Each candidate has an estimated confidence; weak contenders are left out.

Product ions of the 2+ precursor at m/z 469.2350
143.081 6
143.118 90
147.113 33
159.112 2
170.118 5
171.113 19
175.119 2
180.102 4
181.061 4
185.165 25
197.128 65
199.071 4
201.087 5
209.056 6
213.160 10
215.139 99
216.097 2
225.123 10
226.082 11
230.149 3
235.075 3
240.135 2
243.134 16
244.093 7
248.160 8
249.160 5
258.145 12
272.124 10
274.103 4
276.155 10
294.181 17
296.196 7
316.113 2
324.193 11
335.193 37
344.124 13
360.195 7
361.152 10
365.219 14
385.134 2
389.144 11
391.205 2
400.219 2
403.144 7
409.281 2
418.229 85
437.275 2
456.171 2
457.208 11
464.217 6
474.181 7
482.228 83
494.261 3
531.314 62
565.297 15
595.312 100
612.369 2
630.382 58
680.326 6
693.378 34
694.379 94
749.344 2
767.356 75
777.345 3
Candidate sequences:
#1 AVSDAEAFK	0.99
Mass error: +0.2 ppm
Explained intensity: 25%
Protein: Ribosome biogenesis protein NSA2 homolog (CELE_W09C5.1, G5EFH0)
Protein positions: 125-133
Taxon: Caenorhabditis elegans
Observed mass: 936.455 Da
Fragment annotation: 143.118 [a(2)]; 147.113 [y(1)]; 171.113 [b(2)]; 230.149 [a(3)]; 240.135 [b(3)-H2O]; 258.145 [b(3)]; 272.124 [internal-AEA]; 274.103 [internal-SDA]; 294.181 [y(2)]; 316.113 [internal-DAE]; 365.219 [y(3)]; 403.144 [internal-SDAE]; 494.261 [y(4)]; 565.297 [y(5)]; 680.326 [y(6)]; 749.344 [y(7)-H2O]; 767.356 [y(7)]

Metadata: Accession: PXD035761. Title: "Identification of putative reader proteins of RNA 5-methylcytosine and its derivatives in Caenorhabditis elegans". Sample organism: Caenorhabditis elegans. The sample: material: whole worm lysate, RNA bait pulldown; time: gravid adult; medium: NGM plates with E. coli HB101. Protease used: trypsin. Instrument: Q Exactive. These are deconvoluted peaks, so an ion of higher charge, the precursor included, can appear at its 1+ m/z.